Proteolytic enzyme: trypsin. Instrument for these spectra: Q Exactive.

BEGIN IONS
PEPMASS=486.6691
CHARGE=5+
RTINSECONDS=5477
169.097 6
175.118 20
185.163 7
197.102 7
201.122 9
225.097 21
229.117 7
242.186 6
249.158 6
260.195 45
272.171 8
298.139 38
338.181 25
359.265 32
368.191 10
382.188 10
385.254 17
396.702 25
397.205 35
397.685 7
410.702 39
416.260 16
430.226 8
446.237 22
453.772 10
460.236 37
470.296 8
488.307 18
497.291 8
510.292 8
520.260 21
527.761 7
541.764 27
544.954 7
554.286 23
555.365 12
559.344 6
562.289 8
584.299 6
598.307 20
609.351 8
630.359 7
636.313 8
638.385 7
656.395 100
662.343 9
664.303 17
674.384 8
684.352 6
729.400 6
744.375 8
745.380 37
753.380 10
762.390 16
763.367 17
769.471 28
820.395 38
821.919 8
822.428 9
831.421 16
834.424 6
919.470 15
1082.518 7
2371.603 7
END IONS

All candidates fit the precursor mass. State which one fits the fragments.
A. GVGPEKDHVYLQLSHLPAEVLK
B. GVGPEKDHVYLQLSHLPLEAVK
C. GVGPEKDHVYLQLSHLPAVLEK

Result: A, GVGPEKDHVYLQLSHLPAEVLK.

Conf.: 99%
Annotated peaks:
y6 656.395
y2 260.195
b8++ 410.702
b8 820.395
int(PAE) 298.139
b9++ 460.236
int(PAEV) 397.205
y3 359.265
y7 769.471
b10++ 541.764
int(LSH) 338.181
b15+++ 554.286
int(SH) 225.097
b11++ 598.307
y4 488.307
b14++ 762.390
b9 919.470
b14-H2O++ 753.380
y8++ 453.772
b12++ 662.343
b15-H2O++ M+1 822.428
int(LS) 201.122
y4-H2O 470.296
y9++ 497.291
int(PAEVL) 510.292
y11-NH3++ 609.351
b15-H2O++ 821.919
int(SH-CO) 197.102
y6-H2O 638.385
int(EV) 229.117
b10 1082.518
y2-H2O 242.186
int(PA) 169.097
y5 559.344